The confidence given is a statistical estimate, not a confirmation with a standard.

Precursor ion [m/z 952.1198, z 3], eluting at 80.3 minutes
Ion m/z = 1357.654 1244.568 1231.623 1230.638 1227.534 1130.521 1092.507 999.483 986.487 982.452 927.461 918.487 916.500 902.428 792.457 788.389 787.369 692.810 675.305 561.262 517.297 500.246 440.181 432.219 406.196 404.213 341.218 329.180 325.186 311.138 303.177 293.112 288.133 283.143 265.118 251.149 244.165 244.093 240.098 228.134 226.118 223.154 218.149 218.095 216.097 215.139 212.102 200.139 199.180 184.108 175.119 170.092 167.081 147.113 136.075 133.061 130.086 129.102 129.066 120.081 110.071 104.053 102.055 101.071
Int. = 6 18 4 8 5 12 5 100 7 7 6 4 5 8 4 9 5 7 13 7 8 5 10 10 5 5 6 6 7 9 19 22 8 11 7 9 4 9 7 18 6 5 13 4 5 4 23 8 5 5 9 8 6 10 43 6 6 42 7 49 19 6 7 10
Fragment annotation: {"y1+ +R": 175.119, "y2+ +Q": 303.177, "y3+ +E": 432.219, "y4+ +E": 561.262, "y5+ +N": 675.305, "y6+ +L": 788.389, "y7+ +N": 902.428, "y8+ +P": 999.483, "y8++": 500.246, "y9+ +M": 1130.521, "y10+ +N": 1244.568, "y11+ +L": 1357.654, "b2+ +(+26.02)-FN": 288.133, "b6+": 787.369, "b9+ +SAF": 1092.507, "b11++ +YE": 692.810, "y8-NH3+": 982.452, "y10-NH3+": 1227.534, "int(PN-CO)": 184.108, "int(LN-CO)": 200.139, "int(PN)": 212.102, "int(QS)": 216.097, "int(LN)": 228.134, "int(DQ)": 244.093, "int(YE-CO)": 265.118, "int(FY-CO)": 283.143, "int(YE)": 293.112, "int(FY)": 311.138, "int(PNL)": 325.186, "int(ILN)": 341.218, "int(YEI)": 406.196, "int(FYE)": 440.181, "immonium Q": 101.071, "immonium E": 102.055, "immonium M": 104.053, "immonium F": 120.081, "immonium Y": 136.075}
Leading candidate: (+26.02)-FNKDQQSAFYEILNMPNLNEEQR (85%)
Backbone bonds with an ion: 15 of 22 | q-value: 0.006 | Organism: Staphylococcus aureus

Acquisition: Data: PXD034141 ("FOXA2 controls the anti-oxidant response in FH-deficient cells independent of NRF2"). In terms of species, the sample is from Mus musculus. Experimental condition: strain: Fh1-/- clone 1 cell line; material: cells; genotype: Fh1 knockout; treatment: normal IgG pull-down; time: 48 hours culture; extract: RIME immunoprecipitation, on-bead tryptic digest. Protein digestion was performed with trypsin. The instrument was Q Exactive HF, and the fragmentation method was HCD.